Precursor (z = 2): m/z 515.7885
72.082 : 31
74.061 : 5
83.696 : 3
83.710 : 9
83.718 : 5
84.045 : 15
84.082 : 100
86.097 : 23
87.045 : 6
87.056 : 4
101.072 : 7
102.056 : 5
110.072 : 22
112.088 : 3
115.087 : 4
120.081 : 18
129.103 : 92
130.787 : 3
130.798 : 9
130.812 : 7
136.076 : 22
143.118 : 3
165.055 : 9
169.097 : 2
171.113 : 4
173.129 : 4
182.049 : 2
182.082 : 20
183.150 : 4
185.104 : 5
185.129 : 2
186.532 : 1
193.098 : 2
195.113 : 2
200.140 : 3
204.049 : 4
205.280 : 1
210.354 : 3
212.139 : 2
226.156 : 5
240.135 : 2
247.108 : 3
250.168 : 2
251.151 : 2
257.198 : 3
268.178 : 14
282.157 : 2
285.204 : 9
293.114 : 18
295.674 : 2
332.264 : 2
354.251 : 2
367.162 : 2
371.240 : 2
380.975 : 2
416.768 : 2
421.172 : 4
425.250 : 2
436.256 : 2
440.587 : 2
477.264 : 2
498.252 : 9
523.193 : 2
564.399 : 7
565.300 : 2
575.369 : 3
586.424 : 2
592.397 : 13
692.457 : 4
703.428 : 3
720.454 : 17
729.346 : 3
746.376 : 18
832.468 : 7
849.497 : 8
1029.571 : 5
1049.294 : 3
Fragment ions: 182.082 (y(1)) | 746.376 (y(6)) | 285.204 (b(2)) | 592.397 (b(5)) | 720.454 (b(6)) | 849.497 (b(7)) | 425.250 (b(7)++) | 293.114 (y(2)-H2O) | 421.172 (y(3)-H2O) | 729.346 (y(6)-NH3) | 268.178 (b(2)-NH3) | 575.369 (b(5)-NH3) | 703.428 (b(6)-NH3) | 832.468 (b(7)-NH3) | 564.399 (a(5)) | 692.457 (a(6)) | 436.256 (internal PPLQ) | 565.300 (internal PPLQE) | 84.045 (E-H2O immonium) | 84.082 (K-NH3 immonium) | 86.097 (L/I immonium) | 101.072 (Q immonium) | 102.056 (E immonium) | 112.088 (R-NH3 immonium) | 136.076 (Y immonium)
Matches:
  KRPPLQEY (98%)
Modifications: none | Chemical formula: C47H75N13O13 | Precursor error: +1.7 ppm | Cleavages seen: 4 of 7 | Precursor neutral mass: 1029.562 Da

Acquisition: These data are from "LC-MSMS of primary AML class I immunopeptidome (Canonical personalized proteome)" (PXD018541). The sample was obtained from Homo sapiens. Sample conditions: material: leukemic blasts; clinical group: acute myeloid leukemia; extract: MHC class I peptides. These are peptides measured without any protease digest. Note that the instrument was Q Exactive HF.